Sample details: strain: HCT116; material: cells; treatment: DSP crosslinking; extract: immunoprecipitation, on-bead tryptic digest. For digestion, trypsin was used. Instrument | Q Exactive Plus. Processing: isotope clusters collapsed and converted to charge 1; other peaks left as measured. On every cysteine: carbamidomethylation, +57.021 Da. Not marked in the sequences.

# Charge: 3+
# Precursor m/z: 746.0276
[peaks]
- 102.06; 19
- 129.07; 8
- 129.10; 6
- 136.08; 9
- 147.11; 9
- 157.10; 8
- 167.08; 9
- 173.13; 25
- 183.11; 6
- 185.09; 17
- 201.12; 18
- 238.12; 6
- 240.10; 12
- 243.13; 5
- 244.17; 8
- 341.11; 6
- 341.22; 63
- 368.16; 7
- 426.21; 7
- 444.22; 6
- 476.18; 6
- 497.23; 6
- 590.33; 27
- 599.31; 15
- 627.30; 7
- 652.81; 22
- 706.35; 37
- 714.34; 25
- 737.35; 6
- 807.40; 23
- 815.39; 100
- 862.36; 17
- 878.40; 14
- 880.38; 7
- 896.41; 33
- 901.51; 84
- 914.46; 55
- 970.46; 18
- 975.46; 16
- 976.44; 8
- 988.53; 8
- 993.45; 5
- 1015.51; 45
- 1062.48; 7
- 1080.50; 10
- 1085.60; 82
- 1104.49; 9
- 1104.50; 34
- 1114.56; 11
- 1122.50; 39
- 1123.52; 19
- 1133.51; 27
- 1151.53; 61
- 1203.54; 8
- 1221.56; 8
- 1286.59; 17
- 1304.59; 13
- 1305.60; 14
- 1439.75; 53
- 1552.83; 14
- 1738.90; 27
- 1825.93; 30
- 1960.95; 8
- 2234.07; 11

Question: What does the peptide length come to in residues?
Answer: 20 residues.

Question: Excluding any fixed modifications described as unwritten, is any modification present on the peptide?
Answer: No reportable modification.

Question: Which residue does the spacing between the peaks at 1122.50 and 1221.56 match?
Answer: The match is valine (V): gap 99.06, residue mass 99.07.

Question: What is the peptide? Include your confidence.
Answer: EQQDEHILEVTVTDNGSPPK (confidence 99%)

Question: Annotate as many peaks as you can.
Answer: a1 at 102.06, y1-H2O at 129.10, y1 at 147.11, int. SP-CO at 157.10, int. SP-H2O at 167.08, int. VT-CO at 173.13, int. VT-H2O at 183.11, int. SP at 185.09, int. VT at 201.12, b2-H2O at 240.10, int. LE at 243.13, y2 at 244.17, y3 at 341.22, b3-H2O at 368.16, b8²⁺ at 497.23, y6 at 599.31, b11-H2O²⁺ at 652.81, y7 at 714.34, y8 at 815.39, b7-H2O at 862.36, b7 at 880.38, y9 at 914.46, b8-H2O at 975.46, b8-NH3 at 976.44, y10 at 1015.51, b9-H2O at 1104.50, b9 at 1122.50, b10 at 1221.56, b11-NH3 at 1305.60, y18-H2O at 1960.95

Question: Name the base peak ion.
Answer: The peak at m/z 815.39 is the ion y8, which here means the last 8 residues (TDNGSPPK), charge 1+.